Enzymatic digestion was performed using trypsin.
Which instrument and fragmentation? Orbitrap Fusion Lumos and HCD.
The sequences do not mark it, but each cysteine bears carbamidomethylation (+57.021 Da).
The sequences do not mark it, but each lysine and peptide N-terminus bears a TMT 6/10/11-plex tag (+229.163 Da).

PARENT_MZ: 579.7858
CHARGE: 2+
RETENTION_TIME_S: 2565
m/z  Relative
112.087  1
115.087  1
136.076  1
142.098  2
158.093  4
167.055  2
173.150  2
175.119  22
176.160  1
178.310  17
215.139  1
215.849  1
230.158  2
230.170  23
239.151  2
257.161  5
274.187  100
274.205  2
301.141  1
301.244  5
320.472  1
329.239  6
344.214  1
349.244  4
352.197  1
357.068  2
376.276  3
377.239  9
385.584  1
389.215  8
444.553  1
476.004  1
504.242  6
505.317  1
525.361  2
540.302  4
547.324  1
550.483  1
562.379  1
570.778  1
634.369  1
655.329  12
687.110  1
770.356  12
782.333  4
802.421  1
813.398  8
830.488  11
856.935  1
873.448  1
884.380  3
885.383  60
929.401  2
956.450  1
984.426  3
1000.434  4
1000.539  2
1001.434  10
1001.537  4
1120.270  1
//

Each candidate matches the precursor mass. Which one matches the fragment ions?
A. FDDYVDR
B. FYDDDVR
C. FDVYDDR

The answer is FYDDDVR, option B. Matched ions (b and y): 5 for A, 10 for B and 3 for C.

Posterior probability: 99%
Fragment assignments:
112.087 immonium R-NH3
136.076 immonium Y
158.093 y1-NH3
175.119 y1
230.170 cleaved tag
257.161 y2-NH3
274.187 y2
349.244 a1
377.239 b1
389.215 y3
504.242 y4
540.302 b2
570.778 precursor-H2O(2+)
655.329 b3
770.356 b4
782.333 y6
885.383 b5